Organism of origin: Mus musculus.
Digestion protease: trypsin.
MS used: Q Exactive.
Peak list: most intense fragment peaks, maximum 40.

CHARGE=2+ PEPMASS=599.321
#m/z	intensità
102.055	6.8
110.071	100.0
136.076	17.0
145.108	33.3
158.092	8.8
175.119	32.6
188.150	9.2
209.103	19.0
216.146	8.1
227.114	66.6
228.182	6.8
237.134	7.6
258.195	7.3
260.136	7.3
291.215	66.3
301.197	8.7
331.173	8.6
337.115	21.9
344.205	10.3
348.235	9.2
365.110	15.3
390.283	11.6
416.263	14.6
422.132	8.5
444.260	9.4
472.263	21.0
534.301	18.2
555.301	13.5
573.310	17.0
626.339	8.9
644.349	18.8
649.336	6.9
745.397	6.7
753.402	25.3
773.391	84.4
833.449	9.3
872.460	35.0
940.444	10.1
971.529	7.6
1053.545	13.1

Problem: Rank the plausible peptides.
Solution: (itraq4)-LYQDGGEK(itraq4) - good, 95%

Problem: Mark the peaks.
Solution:
Imm-E	102.06
Imm-Y	136.08
cleaved tag	145.11
b1+	258.20
y1+	291.22
y4+	534.30
y5+	649.34
y7+	940.44

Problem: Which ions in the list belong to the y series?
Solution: y1, y4, y5 and y7.

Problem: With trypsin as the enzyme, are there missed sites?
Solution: Missed sites: 0.